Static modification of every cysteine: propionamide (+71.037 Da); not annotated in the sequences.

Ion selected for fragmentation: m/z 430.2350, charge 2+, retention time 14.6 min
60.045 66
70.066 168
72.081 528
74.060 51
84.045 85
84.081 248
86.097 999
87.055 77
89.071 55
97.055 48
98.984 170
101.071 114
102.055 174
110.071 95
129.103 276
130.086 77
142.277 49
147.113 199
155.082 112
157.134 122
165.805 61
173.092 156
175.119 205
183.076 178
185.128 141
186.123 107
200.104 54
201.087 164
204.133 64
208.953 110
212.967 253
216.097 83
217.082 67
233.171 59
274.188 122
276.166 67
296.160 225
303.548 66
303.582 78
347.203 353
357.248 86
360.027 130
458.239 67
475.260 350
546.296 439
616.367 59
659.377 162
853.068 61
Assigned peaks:
T immonium 74.060
E-18 immonium 84.045
L/I immonium 86.097
Q immonium 101.071
a(1) 102.055
internal AL-28 157.134
a(2) 173.092
y(1) 175.119
b(2)-18 183.076
internal AL 185.128
internal AQ 200.104
b(2) 201.087
y(2) 276.166
b(3)-18 296.160
y(3) 347.203
y(4)-17 458.239
y(4) 475.260
y(5) 546.296
y(6) 659.377
Proposed peptide: EALAQATR
Confidence in the match: near certain, 99%
Runners-up: none in contention
Modified residues: none
Chemical formula: C35H62N12O13
Precursor mass error: -0.6 ppm
Matched intensity: 53%
Bond coverage: 6 of 7
Species: Bos taurus
Observed mass: 858.455 Da
Order not fixed by the main ion series: E1-A2

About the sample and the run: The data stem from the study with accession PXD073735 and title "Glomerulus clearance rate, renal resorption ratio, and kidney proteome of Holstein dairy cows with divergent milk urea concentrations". The analysed material came from Bos taurus. The sample: strain: German Holstein; material: kidney cortex and medulla; medium: total mixed ration, 15% crude protein. Proteolytic enzyme: trypsin. Mass spectrometer: Q Exactive HF.